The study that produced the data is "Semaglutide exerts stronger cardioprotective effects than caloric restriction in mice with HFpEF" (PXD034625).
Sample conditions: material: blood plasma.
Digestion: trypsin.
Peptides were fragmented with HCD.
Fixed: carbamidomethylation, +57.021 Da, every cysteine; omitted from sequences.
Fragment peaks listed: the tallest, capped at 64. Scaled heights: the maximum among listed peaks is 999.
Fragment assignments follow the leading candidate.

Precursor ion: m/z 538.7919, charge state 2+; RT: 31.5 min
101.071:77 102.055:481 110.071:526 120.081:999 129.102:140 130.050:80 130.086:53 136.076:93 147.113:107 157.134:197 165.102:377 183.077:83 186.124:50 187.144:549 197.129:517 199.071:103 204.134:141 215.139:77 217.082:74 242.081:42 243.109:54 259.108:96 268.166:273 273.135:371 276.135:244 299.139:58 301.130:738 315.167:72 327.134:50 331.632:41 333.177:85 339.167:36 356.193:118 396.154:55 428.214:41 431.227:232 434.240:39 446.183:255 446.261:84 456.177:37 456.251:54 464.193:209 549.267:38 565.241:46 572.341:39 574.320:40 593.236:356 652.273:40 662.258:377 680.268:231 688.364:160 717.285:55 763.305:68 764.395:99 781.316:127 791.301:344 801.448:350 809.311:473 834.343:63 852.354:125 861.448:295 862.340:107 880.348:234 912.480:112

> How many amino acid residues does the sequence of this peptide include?
Its length is 9 residues.

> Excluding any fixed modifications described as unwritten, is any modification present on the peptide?
Modifications to report: none.

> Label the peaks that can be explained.
- 101.07: Q immonium
- 102.06: E immonium
- 120.08: F immonium
- 129.10: y(1)-H2O
- 130.09: y(1)-NH3
- 147.11: y(1)
- 186.12: y(2)-H2O
- 204.13: y(2)
- 259.11: b(2)-NH3
- 276.14: b(2)
- 315.17: y(3)-H2O
- 333.18: y(3)
- 356.19: int(QLN)
- 428.21: int(QLEG)
- 446.26: y(4)
- 456.25: y(8)-H2O 2+
- 574.32: y(5)
- 688.36: y(6)
- 801.45: y(7)
- 912.48: y(8)-NH3

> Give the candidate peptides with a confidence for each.
FQLNQLEGK
Estimated confidence: firm, 99%

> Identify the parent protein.
Serotransferrin (Tf, Q921I1), residues 126 to 134; it is shared, with other genes numbering 1.

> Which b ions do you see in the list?
b2.

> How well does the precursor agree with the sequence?
From the calculated m/z, 538.7904, an error of +2.8 ppm follows.